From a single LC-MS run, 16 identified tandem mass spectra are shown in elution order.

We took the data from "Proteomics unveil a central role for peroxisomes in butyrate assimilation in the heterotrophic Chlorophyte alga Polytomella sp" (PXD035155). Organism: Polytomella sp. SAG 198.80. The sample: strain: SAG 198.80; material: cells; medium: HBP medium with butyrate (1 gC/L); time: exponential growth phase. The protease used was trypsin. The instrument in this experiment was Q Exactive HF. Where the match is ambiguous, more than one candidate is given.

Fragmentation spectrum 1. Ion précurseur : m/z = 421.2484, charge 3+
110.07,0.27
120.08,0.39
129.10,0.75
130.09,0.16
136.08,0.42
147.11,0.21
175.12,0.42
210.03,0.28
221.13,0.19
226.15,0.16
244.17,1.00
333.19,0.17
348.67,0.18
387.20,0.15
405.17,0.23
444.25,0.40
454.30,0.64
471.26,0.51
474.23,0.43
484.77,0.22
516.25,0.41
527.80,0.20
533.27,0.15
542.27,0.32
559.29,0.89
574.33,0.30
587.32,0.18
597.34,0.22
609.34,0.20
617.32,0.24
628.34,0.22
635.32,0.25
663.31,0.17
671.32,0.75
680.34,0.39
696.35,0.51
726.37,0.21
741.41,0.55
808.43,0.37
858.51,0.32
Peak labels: 147.11 y1 | 244.17 y2 | 454.30 y4 | 858.51 y7 | 533.27 b4 | 680.34 b5 | 808.43 b6 | 129.10 y1-H2O | 130.09 y1-NH3 | 226.15 y2-H2O | 387.20 b3-NH3 | 516.25 b4-NH3 | 663.31 b5-NH3 | 120.08 imm F
Likeliest peptide: KFQEFKPLPK
P(correct): 99%

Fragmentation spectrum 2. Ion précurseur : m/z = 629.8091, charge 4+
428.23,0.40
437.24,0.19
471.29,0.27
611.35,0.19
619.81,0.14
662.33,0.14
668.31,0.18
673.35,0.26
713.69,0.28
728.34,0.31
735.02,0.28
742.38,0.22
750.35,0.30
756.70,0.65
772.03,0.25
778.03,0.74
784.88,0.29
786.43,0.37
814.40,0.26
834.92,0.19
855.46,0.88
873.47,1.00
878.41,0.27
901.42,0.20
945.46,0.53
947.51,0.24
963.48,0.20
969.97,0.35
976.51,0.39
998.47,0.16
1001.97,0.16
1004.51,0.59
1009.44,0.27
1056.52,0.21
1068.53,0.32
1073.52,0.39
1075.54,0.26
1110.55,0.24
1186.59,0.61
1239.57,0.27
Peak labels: 878.41 y7 | 1009.44 y8 | 1001.97 y16++ | 668.31 y16+++ | 735.02 y18+++ | 778.03 y19+++ | 814.40 y7-CH4SO | 969.97 y16-CH4SO++
Likeliest peptide: AIESITLDREEIHMKDDM[+15.9949]TPR
P(correct): 85%

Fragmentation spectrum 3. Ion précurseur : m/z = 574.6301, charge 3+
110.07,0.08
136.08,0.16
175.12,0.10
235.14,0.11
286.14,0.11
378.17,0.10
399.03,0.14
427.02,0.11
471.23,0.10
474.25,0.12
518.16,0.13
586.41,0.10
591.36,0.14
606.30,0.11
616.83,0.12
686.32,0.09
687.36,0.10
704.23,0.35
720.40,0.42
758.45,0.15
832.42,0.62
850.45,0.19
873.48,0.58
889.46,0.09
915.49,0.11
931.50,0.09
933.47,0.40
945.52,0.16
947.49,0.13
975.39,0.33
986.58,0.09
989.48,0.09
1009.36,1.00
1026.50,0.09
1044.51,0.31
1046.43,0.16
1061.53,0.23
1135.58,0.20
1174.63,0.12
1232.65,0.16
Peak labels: 832.42 y7 | 933.47 y8 | 1061.53 y9 | 1174.63 y10 | 378.17 b3 | 1044.51 y9-NH3 | 235.14 a2 | 286.14 internal DVA | 686.32 internal PMEEAK | 136.08 imm Y
Likeliest peptide: VYDVAIQTPMEEAKK
P(correct): 90%

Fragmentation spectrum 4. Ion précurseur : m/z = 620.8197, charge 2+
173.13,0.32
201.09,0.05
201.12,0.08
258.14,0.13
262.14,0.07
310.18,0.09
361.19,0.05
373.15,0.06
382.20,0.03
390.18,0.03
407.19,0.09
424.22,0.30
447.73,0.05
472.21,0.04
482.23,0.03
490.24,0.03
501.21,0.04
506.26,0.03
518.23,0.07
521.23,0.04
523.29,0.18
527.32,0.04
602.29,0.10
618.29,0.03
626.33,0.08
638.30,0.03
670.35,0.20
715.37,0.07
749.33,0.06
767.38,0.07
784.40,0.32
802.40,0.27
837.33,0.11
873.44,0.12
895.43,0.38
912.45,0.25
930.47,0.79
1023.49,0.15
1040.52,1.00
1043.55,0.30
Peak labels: 310.18 y2 | 424.22 y3 | 523.29 y4 | 670.35 y5 | 784.40 y6 | 912.45 y7 | 1040.52 y9 | 201.12 b2 | 258.14 b3 | 407.19 y3-NH3 | 506.26 y4-NH3 | 767.38 y6-NH3 | 895.43 y7-NH3 | 1023.49 y9-NH3 | 173.13 a2 | 361.19 internal NFV | 390.18 internal QNF
Likeliest peptide: SLGAQNFVNYK
P(correct): 99%

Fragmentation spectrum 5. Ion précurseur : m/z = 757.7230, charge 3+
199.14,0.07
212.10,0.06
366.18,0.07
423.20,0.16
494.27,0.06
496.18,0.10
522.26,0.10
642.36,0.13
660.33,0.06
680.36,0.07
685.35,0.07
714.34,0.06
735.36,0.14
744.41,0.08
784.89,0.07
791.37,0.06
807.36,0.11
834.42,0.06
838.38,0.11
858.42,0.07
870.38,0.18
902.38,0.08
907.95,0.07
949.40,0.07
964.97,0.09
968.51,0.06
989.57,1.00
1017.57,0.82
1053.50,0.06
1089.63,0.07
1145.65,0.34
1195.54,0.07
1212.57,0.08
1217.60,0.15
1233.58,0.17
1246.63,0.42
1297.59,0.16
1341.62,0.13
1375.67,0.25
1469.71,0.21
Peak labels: 744.41 y6 | 968.51 y8 | 1212.57 y10 | 1341.62 y11 | 1469.71 y12 | 735.36 y12++ | 784.89 y13++ | 834.42 y14++ | 907.95 y15++ | 964.97 y16++ | 1195.54 y10-NH3 | 212.10 b3-H2O
Likeliest peptide: GTAINFVVKEDESHLQDIQK
P(correct): 90%

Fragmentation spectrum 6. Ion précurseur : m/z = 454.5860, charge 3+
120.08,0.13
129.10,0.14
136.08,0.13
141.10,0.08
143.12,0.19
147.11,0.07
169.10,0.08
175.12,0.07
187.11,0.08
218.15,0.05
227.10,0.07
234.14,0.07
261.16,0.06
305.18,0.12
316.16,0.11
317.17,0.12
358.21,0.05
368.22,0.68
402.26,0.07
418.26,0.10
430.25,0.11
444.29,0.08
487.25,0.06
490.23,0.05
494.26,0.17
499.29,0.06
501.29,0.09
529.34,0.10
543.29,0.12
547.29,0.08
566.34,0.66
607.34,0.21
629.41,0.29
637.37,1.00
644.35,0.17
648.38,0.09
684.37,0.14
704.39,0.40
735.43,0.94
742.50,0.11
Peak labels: 147.11 y1 | 218.15 y2 | 494.26 y4 | 607.34 y5 | 704.39 y6 | 227.10 b2 | 129.10 y1-H2O | 120.08 imm F
Likeliest peptide: PEVGKFPLFEAK
P(correct): 99%

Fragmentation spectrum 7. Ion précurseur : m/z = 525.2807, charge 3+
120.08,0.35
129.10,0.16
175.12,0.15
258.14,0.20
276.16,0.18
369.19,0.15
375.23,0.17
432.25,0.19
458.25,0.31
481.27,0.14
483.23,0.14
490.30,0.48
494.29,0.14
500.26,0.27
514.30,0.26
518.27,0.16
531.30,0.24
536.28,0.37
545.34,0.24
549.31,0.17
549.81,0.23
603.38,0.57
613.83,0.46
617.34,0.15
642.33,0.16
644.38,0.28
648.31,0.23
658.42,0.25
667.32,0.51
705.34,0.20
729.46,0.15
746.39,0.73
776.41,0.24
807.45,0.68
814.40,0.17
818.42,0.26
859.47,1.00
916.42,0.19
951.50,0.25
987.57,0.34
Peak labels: 276.16 y2 | 375.23 y3 | 617.34 y5 | 746.39 y6 | 859.47 y7 | 987.57 y8 | 494.29 y8++ | 129.10 y1-H2O | 258.14 y2-H2O | 549.31 y9-H2O++ | 549.81 y9-NH3++ | 613.83 y10-H2O++
Likeliest peptide: ETVEQKLEELVEK
P(correct): 99%

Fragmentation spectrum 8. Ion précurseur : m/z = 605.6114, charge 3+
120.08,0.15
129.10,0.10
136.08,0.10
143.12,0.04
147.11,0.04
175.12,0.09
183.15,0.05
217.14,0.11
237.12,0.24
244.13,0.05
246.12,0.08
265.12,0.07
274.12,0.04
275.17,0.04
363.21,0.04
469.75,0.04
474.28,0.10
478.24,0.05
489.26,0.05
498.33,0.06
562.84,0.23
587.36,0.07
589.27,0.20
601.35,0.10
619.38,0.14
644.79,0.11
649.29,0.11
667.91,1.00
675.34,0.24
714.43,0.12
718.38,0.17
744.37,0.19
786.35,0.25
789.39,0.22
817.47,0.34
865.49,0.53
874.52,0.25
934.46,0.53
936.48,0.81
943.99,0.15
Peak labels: 147.11 y1 | 489.26 y5 | 649.29 y6 | 786.35 y7 | 589.27 y10++ | 265.12 b2 | 129.10 y1-H2O | 644.79 y11-H2O++ | 237.12 a2 | 120.08 imm F | 136.08 imm Y
Likeliest peptide: TYMLEPFFHC[+57.0215]DGLGK
P(correct): 90%

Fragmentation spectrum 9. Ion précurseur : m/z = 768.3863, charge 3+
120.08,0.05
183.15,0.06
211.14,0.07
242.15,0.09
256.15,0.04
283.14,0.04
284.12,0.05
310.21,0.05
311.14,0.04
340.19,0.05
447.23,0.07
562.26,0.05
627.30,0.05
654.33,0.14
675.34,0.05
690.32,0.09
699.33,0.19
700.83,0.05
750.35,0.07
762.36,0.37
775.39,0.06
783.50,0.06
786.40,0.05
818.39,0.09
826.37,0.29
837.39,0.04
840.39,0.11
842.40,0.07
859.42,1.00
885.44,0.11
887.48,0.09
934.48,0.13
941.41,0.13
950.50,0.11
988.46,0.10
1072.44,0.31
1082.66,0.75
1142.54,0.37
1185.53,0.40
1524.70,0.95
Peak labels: 447.23 y4 | 562.26 y5 | 675.34 y6 | 762.36 y7 | 859.42 y8 | 988.46 y9 | 1142.54 y11 | 627.30 y18+++ | 311.14 b2 | 950.50 b8 | 842.40 y8-NH3 | 283.14 a2 | 284.12 internal PGE | 120.08 imm F
Likeliest peptide: YFLEGLNLPNPGEPSLDSQGR
P(correct): 90%

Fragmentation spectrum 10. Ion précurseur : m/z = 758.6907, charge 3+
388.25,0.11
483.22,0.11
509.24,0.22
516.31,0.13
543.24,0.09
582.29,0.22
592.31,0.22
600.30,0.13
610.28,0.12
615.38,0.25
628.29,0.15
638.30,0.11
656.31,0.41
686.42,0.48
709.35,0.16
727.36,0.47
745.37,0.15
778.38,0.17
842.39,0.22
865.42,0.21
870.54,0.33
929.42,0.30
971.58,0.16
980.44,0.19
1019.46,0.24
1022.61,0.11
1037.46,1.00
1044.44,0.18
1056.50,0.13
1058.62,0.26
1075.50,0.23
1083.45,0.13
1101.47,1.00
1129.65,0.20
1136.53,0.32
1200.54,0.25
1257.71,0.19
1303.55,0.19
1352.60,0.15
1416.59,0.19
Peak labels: 509.24 y4 | 656.31 y5 | 842.39 y6 | 929.42 y7 | 1044.44 y8 | 1101.47 y9 | 1200.54 y10 | 1416.59 y12 | 745.37 b8 | 592.31 y5-CH4SO | 638.30 y5-H2O | 778.38 y6-CH4SO | 865.42 y7-CH4SO | 980.44 y8-CH4SO | 1037.46 y9-CH4SO | 1083.45 y9-H2O | 1136.53 y10-CH4SO | 628.29 b7-H2O | 727.36 b8-H2O
Likeliest peptide: ALTADSSVISEVGDSWFNTM[+15.9949]K
P(correct): 90%

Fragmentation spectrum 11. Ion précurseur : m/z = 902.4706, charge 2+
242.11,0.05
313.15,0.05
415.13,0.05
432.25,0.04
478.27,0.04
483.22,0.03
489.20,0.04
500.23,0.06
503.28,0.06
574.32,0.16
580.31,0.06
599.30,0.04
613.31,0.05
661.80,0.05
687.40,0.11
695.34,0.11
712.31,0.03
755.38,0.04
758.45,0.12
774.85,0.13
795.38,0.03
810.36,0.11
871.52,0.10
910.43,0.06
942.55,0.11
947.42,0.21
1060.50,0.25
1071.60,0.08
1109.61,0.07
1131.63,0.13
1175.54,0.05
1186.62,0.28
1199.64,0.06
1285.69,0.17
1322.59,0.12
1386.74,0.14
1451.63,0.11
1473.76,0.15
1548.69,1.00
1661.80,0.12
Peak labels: 432.25 y4 | 503.28 y5 | 574.32 y6 | 687.40 y7 | 758.45 y8 | 871.52 y9 | 942.55 y10 | 1071.60 y11 | 1186.62 y12 | 1285.69 y13 | 1386.74 y14 | 1473.76 y15 | 242.11 b3-H2O | 313.15 b4-H2O
Likeliest peptide: SATASTVDEALAIAADIGK
P(correct): 99%

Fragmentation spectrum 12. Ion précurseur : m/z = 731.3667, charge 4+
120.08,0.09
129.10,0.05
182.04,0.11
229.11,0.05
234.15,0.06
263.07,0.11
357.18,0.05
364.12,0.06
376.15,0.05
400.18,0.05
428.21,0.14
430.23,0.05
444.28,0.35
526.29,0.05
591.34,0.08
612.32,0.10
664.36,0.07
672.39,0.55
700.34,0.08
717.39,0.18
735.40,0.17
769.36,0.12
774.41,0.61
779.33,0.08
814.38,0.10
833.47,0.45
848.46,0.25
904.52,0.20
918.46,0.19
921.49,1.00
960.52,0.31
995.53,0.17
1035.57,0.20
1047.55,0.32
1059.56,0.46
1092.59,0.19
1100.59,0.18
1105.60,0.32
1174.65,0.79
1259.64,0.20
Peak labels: 234.15 y2 | 444.28 y4 | 591.34 y5 | 833.47 y7 | 1174.65 y10 | 1092.59 y19++ | 263.07 b2 | 364.12 b3 | 129.10 y1-H2O | 120.08 imm F
Likeliest peptide: DM[+15.9949]TDM[+15.9949]LDFAALHNIKPMIELFPLSK
P(correct): 85%

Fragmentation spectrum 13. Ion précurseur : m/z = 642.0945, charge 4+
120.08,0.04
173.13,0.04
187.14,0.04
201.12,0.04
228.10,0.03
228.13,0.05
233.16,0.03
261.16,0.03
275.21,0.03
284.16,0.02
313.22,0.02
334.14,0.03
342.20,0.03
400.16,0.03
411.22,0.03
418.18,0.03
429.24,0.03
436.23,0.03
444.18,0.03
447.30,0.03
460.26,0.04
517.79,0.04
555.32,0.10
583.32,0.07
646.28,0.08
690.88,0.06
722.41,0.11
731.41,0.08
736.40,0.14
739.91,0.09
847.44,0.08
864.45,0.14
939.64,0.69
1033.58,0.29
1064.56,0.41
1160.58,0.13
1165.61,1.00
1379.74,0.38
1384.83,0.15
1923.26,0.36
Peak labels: 275.21 y2 | 736.40 y6 | 864.45 y7 | 1064.56 y9 | 1165.61 y10 | 583.32 y10++ | 1379.74 y12 | 739.91 y13++ | 418.18 b4 | 646.28 b6 | 847.44 y7-NH3 | 731.41 y13-NH3++ | 400.16 b4-H2O | 173.13 internal TV-CO | 201.12 internal TV | 228.13 internal IN | 120.08 imm F
Likeliest peptide: GC[+57.0215]TVLDIINTVTITSIQAQFDKK
P(correct): 90%

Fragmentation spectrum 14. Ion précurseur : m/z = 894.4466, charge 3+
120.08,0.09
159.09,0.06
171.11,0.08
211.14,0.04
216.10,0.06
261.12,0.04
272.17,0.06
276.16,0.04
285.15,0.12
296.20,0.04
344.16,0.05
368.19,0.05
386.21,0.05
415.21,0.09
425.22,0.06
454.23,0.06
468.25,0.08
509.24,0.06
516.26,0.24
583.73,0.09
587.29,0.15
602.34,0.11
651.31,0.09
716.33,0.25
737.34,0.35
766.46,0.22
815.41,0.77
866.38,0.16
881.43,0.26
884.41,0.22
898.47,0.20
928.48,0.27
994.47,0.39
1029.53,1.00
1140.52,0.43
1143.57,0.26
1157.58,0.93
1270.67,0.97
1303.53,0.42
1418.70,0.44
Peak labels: 415.21 y3 | 516.26 y4 | 587.29 y5 | 716.33 y6 | 815.41 y7 | 928.48 y8 | 1029.53 y9 | 1157.58 y10 | 1270.67 y11 | 171.11 b2 | 261.12 y2-NH3 | 285.15 y5-H2O++ | 881.43 y15-NH3++ | 216.10 internal NT | 509.24 internal PYTF | 120.08 imm F
Likeliest peptide: VAVNTAMTDPYTFLQTIVEATHMK
P(correct): 90%

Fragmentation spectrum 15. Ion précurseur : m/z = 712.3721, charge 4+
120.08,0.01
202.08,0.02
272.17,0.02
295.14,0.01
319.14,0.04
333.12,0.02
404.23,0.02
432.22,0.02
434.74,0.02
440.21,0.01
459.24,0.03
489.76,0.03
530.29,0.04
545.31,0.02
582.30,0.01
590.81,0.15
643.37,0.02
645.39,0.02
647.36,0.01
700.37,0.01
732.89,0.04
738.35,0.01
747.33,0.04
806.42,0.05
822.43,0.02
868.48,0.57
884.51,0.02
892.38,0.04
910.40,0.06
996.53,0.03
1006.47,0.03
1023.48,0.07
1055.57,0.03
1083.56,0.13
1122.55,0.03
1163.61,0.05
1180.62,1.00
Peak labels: 459.24 y3 | 530.29 y4 | 643.37 y5 | 868.48 y7 | 434.74 y7++ | 996.53 y8 | 1083.56 y9 | 1180.62 y10 | 590.81 y10++ | 647.36 y11++ | 732.89 y13++ | 806.42 y14++ | 202.08 b2 | 333.12 b3 | 747.33 b7 | 910.40 b8 | 1023.48 b9 | 1122.55 b10 | 1163.61 y10-NH3 | 582.30 y10-NH3++ | 892.38 b8-H2O | 1006.47 b9-NH3 | 319.14 internal FGN | 432.22 internal LFGN | 120.08 imm F
Likeliest peptide: SNMLETAYLVLFGNLPSQPQLAHFR
P(correct): 99%

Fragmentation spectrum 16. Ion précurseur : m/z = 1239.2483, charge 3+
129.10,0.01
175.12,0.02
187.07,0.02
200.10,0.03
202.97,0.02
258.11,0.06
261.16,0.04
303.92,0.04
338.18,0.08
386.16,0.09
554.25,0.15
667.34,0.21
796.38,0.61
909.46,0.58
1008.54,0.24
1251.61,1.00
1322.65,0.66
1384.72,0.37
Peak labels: 175.12 y1 | 338.18 y2 | 554.25 y4 | 667.34 y5 | 796.38 y6 | 909.46 y7 | 1008.54 y8 | 1251.61 y10 | 1322.65 y11 | 187.07 b2 | 258.11 b3 | 386.16 b4 | 200.10 internal AQ
Likeliest peptide: DAAQISM[+15.9949]GTEISQDDLSNIQM[+15.9949]LADQVIELSEYR
P(correct): 90%